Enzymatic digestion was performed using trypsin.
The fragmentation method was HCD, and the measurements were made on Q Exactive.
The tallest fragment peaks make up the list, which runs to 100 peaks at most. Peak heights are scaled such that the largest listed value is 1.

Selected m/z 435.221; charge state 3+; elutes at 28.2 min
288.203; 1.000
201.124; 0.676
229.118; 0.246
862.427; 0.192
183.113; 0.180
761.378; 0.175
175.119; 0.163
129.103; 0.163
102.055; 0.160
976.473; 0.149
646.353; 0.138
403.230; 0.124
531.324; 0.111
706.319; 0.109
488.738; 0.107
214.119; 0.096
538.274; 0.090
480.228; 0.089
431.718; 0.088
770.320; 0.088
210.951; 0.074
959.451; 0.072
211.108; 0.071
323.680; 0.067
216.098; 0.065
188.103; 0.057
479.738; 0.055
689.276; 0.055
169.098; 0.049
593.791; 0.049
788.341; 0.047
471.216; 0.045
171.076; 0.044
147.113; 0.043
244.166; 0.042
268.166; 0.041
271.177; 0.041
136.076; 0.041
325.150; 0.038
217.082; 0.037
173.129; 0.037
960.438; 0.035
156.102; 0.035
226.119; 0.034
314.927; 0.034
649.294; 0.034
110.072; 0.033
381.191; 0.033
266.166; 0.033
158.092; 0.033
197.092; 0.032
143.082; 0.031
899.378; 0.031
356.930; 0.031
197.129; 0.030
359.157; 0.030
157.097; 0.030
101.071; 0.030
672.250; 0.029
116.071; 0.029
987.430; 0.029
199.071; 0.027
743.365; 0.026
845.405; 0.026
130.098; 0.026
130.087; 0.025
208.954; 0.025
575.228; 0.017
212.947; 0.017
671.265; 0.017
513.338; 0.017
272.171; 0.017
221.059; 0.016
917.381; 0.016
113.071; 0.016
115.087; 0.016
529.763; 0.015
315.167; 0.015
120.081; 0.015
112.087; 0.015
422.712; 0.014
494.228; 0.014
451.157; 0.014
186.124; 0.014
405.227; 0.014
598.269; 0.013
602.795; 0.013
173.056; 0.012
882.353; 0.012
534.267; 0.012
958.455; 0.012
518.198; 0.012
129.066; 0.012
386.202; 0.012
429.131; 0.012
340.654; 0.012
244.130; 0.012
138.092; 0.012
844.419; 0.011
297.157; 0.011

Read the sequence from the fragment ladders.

Converting the precursor at m/z 435.221 (3+) to neutral mass gives 1302.641 Da.

y ions read from the C-terminal end; the starting point is water plus a proton (19.018):
y1 175.119: +156.101 = R
y2 288.203: +113.084 = L/I
y3 403.230: +115.027 = D
y4 531.324: +128.094 = K
y5 646.353: +115.029 = D
y6 761.378: +115.025 = D
y7 862.427: +101.049 = T
y8 976.473: +114.046 = N
Mass difference, last y ion to MH+: 327.18 = an open gap

Reading, N- to C-terminus: [gap 327.18]NTDDKDLR (unresolved stretches are given as masses). I and L are not distinguished.

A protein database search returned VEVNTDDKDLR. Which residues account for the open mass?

327.18: VEV, 327.179 by calculation
Its calculated mass is 1302.642 Da, and the precursor gives 1302.641.

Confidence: very high, 99%
Annotated peaks:
* 102.055 = imm. E
* 112.087 = imm. R-NH3
* 158.092 = y1-NH3
* 175.119 = y1
* 186.124 = int(VN-CO)
* 188.103 = int(NT-CO)
* 199.071 = int(TD-H2O)
* 201.124 = a2
* 211.108 = b2-H2O
* 214.119 = int(VN)
* 216.098 = int(NT)
* 217.082 = int(TD)
* 229.118 = b2
* 244.130 = int(DK)
* 266.166 = y4^2+
* 271.177 = y2-NH3
* 288.203 = y2
* 315.167 = y5-NH3^2+
* 323.680 = y5^2+
* 359.157 = int(DDK)
* 381.191 = y6^2+
* 386.202 = y3-NH3
* 403.230 = y3
* 422.712 = y7-H2O^2+
* 431.718 = y7^2+
* 479.738 = y8-H2O^2+
* 480.228 = y8-NH3^2+
* 488.738 = y8^2+
* 529.763 = y9-NH3^2+
* 531.324 = y4
* 538.274 = y9^2+
* 593.791 = y10-H2O^2+
* 602.795 = y10^2+
* 646.353 = y5
* 743.365 = y6-H2O
* 761.378 = y6
* 844.419 = y7-H2O
* 845.405 = y7-NH3
* 862.427 = y7
* 958.455 = y8-H2O
* 959.451 = y8-NH3
* 976.473 = y8